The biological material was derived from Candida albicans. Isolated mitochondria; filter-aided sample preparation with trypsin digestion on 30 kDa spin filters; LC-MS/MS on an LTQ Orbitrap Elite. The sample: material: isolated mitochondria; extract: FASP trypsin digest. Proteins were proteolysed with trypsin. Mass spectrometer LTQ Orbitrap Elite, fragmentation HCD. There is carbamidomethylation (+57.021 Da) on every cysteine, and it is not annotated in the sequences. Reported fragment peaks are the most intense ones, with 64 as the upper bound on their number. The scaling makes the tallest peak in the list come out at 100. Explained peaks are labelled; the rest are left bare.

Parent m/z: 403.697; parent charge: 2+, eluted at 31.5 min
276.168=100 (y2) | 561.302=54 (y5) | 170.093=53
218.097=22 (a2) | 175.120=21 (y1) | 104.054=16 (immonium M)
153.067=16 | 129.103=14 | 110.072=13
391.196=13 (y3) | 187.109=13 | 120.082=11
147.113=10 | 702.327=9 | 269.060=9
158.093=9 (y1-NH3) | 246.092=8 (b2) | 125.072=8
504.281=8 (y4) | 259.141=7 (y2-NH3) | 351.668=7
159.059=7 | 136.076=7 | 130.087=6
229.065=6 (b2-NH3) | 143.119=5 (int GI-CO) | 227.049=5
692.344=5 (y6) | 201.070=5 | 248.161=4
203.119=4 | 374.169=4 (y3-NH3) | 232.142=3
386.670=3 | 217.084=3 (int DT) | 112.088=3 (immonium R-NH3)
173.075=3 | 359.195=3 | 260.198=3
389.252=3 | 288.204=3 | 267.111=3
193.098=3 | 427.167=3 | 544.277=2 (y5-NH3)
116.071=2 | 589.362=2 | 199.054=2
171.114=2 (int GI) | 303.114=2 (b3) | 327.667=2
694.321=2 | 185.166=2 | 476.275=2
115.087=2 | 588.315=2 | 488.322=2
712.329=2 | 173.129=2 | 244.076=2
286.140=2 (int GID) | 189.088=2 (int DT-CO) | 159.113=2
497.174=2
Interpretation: NMGIDTR - high, 99%
Elemental formula: C31H55N11O12S; Calculated mass: 805.3752 Da; Share of listed intensity explained: 53%; Backbone bonds with an ion: 6 of 6; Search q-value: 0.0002; Measured neutral mass: 805.379 Da; Residues the ladder does not order: none